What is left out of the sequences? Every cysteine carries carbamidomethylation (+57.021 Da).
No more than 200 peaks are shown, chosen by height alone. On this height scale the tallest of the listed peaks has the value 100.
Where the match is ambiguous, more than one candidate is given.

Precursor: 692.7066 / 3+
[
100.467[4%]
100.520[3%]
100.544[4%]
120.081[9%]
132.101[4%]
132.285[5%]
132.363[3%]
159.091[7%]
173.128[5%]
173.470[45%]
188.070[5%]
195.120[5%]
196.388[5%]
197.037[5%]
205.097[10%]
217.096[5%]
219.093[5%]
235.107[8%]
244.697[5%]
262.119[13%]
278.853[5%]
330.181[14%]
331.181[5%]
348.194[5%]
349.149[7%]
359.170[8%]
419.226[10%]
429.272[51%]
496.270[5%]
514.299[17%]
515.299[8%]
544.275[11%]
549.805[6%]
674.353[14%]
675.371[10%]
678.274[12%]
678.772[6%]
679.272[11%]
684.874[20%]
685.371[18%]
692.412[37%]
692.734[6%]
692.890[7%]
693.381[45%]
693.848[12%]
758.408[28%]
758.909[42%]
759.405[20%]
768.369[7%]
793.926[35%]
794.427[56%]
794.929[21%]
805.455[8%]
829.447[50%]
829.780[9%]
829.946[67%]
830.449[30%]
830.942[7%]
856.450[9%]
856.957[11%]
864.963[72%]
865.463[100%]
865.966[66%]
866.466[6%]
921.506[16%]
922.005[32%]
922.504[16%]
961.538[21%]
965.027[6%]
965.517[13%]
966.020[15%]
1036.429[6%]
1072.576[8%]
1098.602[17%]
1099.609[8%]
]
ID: FSIAAAFGNVHGVYKPGNVK
Chance of being right: 0.99
Precursor error: +1.3 ppm | Share of listed intensity explained: 68% | Bonds covered: 12 of 19 | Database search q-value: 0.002 | Measured neutral mass: 2075.098 Da | Residues whose order the peaks leave open: G8-V10, G12-V13, Y14-K15, P16-V19
Identified fragments:
865.463 y17++ iso1
864.963 y17++
829.946 y16++ iso1
865.966 y17++ iso2
794.427 y15++ iso1
829.447 y16++
758.909 y14++ iso1
793.926 y15++
922.005 y18++ iso1
830.449 y16++ iso2
758.408 y14++
961.538 y9+
794.929 y15++ iso2
684.874 y13++
759.405 y14++ iso2
685.371 y13++ iso1
514.299 y5+
1098.602 y10+
921.506 y18++
922.504 y18++ iso2
966.020 b19++ iso1
330.181 b3-H2O+
965.517 b19++
856.957 y17-NH3++ iso1
419.226 b4+
856.450 y17-NH3++
120.081 imm. F
235.107 b2+
1099.609 y10+ iso1
515.299 y5+ iso1
805.455 y7+
965.027 y19++
549.805 y10++
866.466 y17++ iso3
217.096 b2-H2O+
331.181 b3-H2O+ iso1
348.194 b3+

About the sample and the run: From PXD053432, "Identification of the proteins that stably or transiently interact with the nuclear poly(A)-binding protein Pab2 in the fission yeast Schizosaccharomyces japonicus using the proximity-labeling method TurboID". Origin (species): Schizosaccharomyces japonicus. Sample conditions: material: vegetative cells; genotype: Pab2-TurboID fusion; treatment: bait: Pab2-TurboID proximity labeling; extract: streptavidin enrichment of biotinylated proteins. Cleavage enzyme: trypsin. The instrument was Orbitrap Fusion, and the fragmentation method was HCD.